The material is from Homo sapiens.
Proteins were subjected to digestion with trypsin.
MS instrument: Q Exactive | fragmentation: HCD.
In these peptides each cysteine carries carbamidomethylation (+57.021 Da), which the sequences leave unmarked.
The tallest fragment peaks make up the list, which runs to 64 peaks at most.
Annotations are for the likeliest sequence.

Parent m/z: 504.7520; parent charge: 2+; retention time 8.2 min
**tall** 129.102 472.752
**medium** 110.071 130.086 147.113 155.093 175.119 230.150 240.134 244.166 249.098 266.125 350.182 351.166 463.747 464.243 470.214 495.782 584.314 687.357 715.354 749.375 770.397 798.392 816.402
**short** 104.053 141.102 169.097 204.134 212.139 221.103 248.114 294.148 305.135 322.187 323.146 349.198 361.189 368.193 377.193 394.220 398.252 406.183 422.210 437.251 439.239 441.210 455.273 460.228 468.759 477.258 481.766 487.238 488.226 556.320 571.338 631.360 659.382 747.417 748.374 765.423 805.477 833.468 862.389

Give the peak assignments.
y1 +K	147.113
y2 +M[Oxidation]	294.148
b3 +RLQ	398.252
b4 +G	455.273
b5 +E	584.314
b6 +M	715.354
b7 +M[Oxidation]	862.389
y1-18	129.102
y1-17	130.086
y2-64	230.150
y3-64	361.189
b7-64	798.392
a5	556.320
a6	687.357
precursor-64^2	472.752
immonium M	104.053

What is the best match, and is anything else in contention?
1. RLQGEMM[Oxidation]K (confident)

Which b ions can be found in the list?
b3, b4, b5, b6 and b7.

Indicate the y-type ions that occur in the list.
y1 and y2.

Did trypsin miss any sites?
Cleavage did not occur after R1; the total is 1.